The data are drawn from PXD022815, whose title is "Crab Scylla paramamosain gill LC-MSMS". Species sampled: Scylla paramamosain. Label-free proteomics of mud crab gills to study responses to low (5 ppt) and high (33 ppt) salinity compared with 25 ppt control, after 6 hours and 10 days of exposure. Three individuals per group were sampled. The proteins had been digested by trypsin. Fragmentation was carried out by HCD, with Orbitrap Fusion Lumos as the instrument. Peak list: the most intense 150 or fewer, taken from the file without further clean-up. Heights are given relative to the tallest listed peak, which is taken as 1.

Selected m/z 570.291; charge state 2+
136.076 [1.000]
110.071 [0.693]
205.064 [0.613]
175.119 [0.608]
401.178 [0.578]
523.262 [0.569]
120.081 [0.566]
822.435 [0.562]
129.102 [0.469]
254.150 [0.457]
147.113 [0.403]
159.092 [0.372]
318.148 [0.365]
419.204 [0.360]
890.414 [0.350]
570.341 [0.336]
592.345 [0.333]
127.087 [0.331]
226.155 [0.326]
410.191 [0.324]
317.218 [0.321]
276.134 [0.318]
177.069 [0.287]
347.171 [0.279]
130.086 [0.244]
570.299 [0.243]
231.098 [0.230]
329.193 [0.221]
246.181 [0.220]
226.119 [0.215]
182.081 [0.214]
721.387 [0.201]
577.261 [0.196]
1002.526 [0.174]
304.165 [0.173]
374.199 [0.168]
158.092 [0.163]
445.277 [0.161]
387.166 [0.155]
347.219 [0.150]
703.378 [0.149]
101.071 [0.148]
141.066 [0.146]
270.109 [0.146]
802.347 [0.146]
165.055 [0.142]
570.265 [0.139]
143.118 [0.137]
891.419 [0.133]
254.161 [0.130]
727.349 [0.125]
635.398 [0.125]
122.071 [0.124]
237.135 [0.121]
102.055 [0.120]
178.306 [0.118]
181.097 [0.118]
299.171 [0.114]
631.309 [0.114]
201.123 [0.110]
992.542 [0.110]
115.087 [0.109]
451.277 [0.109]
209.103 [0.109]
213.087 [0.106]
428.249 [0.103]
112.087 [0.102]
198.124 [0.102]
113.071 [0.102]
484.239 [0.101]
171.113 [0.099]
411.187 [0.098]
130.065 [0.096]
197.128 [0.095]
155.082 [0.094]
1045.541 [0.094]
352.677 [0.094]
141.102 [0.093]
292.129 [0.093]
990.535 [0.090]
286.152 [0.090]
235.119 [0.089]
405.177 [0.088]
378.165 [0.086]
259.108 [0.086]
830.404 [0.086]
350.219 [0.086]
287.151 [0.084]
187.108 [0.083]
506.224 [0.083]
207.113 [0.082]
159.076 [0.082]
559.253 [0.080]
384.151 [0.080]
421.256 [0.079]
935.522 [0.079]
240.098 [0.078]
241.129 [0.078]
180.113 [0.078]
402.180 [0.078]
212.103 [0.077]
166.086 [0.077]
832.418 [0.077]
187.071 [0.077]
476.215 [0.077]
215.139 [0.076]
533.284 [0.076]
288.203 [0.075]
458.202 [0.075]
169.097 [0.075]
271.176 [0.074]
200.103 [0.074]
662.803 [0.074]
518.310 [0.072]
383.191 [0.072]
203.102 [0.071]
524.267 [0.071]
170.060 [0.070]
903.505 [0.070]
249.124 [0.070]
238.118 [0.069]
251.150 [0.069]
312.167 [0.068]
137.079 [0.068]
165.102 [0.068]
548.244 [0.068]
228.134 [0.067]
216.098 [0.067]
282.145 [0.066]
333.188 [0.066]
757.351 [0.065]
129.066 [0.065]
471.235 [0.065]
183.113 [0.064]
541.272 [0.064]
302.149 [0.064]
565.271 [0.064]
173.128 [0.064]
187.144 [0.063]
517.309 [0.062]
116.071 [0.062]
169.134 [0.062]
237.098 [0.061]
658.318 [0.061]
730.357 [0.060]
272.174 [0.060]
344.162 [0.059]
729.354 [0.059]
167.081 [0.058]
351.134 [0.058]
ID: M[Oxidation]GLTEFQAVK, probability 99%
Calculated monoisotopic mass: 1138.5692 Da; Intensity explained: 31%; Residues the ladder does not order: none
What each peak is: 101.071 is imm. Q; 102.055 is imm. E; 120.081 is imm. F; 129.102 is y_1-H2O; 130.086 is y_1-NH3; 141.066 is b_2-CH4SO; 147.113 is y_1; 177.069 is a_2; 205.064 is b_2; 246.181 is y_2; 254.150 is b_3-CH4SO; 299.171 is int QAV; 317.218 is y_3; 318.148 is b_3; 347.171 is int FQA; 378.165 is int TEF; 387.166 is int EFQ-H2O; 405.177 is int EFQ; 428.249 is y_4-NH3; 445.277 is y_4; 476.215 is int EFQA; 484.239 is b_5-CH4SO; 506.224 is int TEFQ; 592.345 is y_5; 631.309 is b_6-CH4SO; 703.378 is y_6-H2O; 721.387 is y_6; 822.435 is y_7; 830.404 is b_8-CH4SO; 935.522 is y_8; 992.542 is y_9